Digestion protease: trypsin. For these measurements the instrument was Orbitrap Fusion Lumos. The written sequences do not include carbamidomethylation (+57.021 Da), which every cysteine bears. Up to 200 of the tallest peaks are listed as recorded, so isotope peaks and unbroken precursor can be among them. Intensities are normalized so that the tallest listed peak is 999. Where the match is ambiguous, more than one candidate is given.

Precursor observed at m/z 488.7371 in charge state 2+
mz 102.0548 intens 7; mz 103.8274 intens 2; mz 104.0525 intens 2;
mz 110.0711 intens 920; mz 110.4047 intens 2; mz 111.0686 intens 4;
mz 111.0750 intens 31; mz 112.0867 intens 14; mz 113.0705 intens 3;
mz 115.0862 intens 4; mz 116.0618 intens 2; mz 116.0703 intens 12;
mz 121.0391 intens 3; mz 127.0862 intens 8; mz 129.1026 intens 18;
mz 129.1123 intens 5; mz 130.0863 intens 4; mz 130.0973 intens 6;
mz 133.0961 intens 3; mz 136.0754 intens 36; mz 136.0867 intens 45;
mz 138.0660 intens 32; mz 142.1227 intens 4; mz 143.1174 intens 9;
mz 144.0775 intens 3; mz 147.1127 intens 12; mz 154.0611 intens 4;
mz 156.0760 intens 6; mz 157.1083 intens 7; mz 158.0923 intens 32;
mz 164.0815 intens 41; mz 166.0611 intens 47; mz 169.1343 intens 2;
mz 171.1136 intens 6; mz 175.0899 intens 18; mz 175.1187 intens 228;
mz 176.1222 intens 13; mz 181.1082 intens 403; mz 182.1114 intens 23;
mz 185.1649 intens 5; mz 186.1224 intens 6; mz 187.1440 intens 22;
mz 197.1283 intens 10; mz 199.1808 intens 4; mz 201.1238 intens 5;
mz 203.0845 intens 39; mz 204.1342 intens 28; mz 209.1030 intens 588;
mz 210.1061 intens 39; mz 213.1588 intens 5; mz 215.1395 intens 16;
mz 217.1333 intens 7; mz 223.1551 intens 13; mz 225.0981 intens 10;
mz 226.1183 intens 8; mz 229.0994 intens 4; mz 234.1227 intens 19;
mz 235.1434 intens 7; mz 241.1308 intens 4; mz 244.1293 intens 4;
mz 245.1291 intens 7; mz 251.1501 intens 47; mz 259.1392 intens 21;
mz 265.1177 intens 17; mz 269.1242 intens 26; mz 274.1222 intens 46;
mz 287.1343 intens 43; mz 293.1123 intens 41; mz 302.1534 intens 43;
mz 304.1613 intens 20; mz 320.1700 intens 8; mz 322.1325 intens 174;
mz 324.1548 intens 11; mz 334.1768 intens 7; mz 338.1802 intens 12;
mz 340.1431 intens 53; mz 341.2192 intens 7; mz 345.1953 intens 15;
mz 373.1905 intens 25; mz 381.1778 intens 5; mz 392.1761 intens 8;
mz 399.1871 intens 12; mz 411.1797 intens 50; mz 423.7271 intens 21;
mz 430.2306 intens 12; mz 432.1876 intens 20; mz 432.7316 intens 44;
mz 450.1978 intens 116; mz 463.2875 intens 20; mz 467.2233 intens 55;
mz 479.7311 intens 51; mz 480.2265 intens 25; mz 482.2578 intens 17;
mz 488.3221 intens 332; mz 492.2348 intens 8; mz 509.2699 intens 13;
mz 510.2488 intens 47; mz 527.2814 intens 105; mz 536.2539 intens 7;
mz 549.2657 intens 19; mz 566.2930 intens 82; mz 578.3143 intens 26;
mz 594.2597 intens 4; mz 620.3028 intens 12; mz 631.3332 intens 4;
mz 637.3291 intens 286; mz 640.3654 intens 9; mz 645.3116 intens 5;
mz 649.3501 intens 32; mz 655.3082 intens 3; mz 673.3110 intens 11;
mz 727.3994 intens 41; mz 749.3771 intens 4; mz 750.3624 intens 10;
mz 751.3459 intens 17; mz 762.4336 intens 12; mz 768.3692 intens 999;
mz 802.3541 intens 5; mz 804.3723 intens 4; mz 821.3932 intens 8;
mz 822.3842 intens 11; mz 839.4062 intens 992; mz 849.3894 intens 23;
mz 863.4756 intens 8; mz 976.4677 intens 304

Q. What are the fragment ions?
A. [(175.1187, "y1"), (304.1613, "y2"), (467.2233, "y3"), (566.2930, "y4"), (637.3291, "y5"), (768.3692, "y6"), (839.4062, "y7"), (209.1030, "b2"), (340.1431, "b3"), (411.1797, "b4"), (510.2488, "b5"), (673.3110, "b6"), (802.3541, "b7"), (157.1083, "y1-H2O"), (158.0923, "y1-NH3"), (287.1343, "y2-NH3"), (450.1978, "y3-NH3"), (549.2657, "y4-NH3"), (620.3028, "y5-NH3"), (750.3624, "y6-H2O"), (751.3459, "y6-NH3"), (821.3932, "y7-H2O"), (822.3842, "y7-NH3"), (322.1325, "b3-H2O"), (492.2348, "b5-H2O"), (181.1082, "a2"), (645.3116, "a6"), (479.7311, "precursor-H2O^2+"), (480.2265, "precursor-NH3^2+"), (976.4677, "precursor"), (143.1174, "int AV-CO"), (171.1136, "int AV"), (175.0899, "int AM-CO"), (203.0845, "int AM"), (265.1177, "int YE-CO"), (274.1222, "int AMA"), (293.1123, "int YE"), (302.1534, "int MAV"), (334.1768, "int AVY"), (373.1905, "int AMAV"), (102.0548, "imm. E"), (104.0525, "imm. M"), (110.0711, "imm. H"), (112.0867, "imm. R-NH3"), (129.1123, "imm. R"), (136.0754, "imm. Y"), (111.0750, "imm. H M+1"), (176.1222, "y1 M+1"), (182.1114, "a2 M+1"), (210.1061, "b2 M+1")]

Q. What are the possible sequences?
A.
- HAMAVYER, 0.99